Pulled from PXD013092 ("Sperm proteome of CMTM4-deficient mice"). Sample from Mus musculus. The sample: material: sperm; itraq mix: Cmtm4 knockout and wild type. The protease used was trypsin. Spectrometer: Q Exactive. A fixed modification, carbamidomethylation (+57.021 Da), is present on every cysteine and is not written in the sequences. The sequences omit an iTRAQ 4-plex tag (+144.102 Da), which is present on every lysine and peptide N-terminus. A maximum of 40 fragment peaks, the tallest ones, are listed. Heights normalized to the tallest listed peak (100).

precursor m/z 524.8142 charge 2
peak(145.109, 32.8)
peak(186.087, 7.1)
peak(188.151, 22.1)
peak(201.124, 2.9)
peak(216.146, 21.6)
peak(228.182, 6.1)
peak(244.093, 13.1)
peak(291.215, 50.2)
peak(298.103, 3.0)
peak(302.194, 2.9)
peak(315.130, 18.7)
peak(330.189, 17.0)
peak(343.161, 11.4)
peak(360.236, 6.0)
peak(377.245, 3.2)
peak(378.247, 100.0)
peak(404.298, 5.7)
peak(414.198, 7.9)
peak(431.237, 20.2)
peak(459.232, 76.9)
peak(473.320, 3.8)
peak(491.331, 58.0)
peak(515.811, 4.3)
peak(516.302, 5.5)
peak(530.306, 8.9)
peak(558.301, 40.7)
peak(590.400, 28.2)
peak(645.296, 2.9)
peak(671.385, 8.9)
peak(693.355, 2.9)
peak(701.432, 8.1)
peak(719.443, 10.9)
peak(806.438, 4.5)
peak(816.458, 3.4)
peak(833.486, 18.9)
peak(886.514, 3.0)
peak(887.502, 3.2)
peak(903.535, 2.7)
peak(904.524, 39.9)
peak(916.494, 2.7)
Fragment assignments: 291.22 y1+, 378.25 y2+, 491.33 y3+, 590.40 y4+, 719.44 y5+, 833.49 y6+, 216.15 b1+, 330.19 b2+, 459.23 b3+, 558.30 b4+, 671.39 b5+, 360.24 y2-H2O+, 473.32 y3-H2O+, 701.43 y5-H2O+, 816.46 y6-NH3+, 188.15 a1+, 302.19 a2+, 431.24 a3+, 530.31 a4+, 515.81 precursor-H2O++, 516.30 precursor-NH3++, 201.12 internal IS, 244.09 internal NE, 343.16 internal NEV, 145.11 cleaved tag
Proposed peptide: ANEVISK (prob. 99%)
Formula: C40[13C]6H81N11[15N]2O14; Monoisotopic mass: 1047.6168 Da; Precursor mass error: -2.8 ppm; Matched intensity: 84%; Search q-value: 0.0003; Stretches of unproven order: none